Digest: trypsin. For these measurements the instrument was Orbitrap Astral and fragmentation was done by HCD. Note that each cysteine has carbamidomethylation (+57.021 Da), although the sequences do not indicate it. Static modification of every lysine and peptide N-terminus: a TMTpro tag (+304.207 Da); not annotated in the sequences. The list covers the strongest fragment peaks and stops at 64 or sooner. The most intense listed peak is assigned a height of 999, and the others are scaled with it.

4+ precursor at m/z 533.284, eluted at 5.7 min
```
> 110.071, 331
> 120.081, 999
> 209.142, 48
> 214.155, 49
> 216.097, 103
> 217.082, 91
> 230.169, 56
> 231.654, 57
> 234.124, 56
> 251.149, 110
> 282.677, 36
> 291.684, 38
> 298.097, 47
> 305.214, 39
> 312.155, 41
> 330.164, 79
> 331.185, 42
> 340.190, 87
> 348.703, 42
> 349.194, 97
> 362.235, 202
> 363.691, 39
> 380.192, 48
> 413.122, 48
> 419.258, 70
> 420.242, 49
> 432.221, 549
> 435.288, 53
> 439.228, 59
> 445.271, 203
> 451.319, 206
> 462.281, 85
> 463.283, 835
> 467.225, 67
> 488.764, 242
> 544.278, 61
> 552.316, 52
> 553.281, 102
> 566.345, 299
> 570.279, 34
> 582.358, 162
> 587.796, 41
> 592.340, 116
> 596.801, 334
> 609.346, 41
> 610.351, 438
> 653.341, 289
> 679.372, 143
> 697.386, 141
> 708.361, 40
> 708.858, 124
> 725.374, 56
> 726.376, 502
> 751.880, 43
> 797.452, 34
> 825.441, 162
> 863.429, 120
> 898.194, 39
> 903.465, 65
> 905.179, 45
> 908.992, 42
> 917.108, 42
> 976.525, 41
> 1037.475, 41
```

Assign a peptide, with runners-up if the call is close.
GTFSQLSELHCDK [0.99]

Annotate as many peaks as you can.
- 110.071: immonium H
- 120.081: immonium F
- 216.097: internal SQ
- 217.082: internal SE
- 251.149: internal LH
- 298.097: internal HC
- 305.214: intact tag
- 312.155: internal LSE-H2O
- 330.164: internal LSE
- 362.235: b1
- 363.691: y3++
- 380.192: internal ELH
- 413.122: internal HCD
- 432.221: y4++
- 435.288: a2
- 445.271: b2-H2O
- 451.319: y1
- 463.283: b2
- 467.225: internal SELH
- 488.764: y5++
- 544.278: y6-H2O++
- 553.281: y6++
- 566.345: y2
- 582.358: a3
- 587.796: y7-H2O++
- 592.340: b3-H2O
- 596.801: y7++
- 610.351: b3
- 653.341: y8++
- 679.372: b4-H2O
- 697.386: b4
- 708.361: y3-H2O
- 708.858: y9-NH3++
- 726.376: y3
- 751.880: y10-H2O++
- 825.441: b5
- 863.429: y4
- 976.525: y5

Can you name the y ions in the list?
y1, y2, y3, y4, y5, y6, y7 and y8.